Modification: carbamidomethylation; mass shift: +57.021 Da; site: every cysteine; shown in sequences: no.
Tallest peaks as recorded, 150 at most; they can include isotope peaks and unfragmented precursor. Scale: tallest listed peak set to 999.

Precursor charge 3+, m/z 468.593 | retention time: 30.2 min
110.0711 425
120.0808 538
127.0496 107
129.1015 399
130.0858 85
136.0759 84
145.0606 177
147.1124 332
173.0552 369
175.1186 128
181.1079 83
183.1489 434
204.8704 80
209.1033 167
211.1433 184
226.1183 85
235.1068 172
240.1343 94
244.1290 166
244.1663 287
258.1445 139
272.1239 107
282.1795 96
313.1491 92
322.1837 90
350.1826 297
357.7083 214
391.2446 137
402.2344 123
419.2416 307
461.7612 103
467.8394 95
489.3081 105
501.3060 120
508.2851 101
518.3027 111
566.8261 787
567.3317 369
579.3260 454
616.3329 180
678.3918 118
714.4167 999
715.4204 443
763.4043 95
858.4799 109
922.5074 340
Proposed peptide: DGVPLAHPQTLQK
Confidence: 0.99
Modifications: none
Calculated monoisotopic mass: 1402.7569 Da
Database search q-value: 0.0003
Protein match: tryptase (PRSS22, A0A8C0M273)
Neutral mass: 1402.757 Da
Ions assigned:
110.0711 → immonium H
129.1015 → y1-H2O
130.0858 → y1-NH3
145.0606 → a2
147.1124 → y1
173.0552 → b2
181.1079 → internal AH-CO
183.1489 → internal PL-CO
209.1033 → internal AH
211.1433 → internal PL
226.1183 → internal PQ
244.1290 → a3
258.1445 → y2-NH3
272.1239 → b3
282.1795 → internal PLA
357.7083 → y6 2+
419.2416 → internal PLAH
461.7612 → y8 2+
489.3081 → y4
518.3027 → y9 2+
566.8261 → y10 2+
567.3317 → y10 2+ 13C
714.4167 → y6
715.4204 → y6 13C
922.5074 → y8

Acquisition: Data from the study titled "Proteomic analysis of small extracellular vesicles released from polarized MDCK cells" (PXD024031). Organism of origin: Canis lupus familiaris. Serum-free media cleared by stepwise centrifugation and 0.22 µm filtration; sEVs pelleted by ultracentrifugation (P100); TCA precipitation; DTT/iodoacetic acid; trypsin; SCX and C18 tip cleanup; EASY-nLC 1200 with Q Exactive Plus, data-dependent MS/MS. Experimental condition: strain: MDCK; material: small extracellular vesicles (100,000 g pellet) from conditioned medium; medium: culture medium without fetal bovine serum. The proteins were cleaved with trypsin.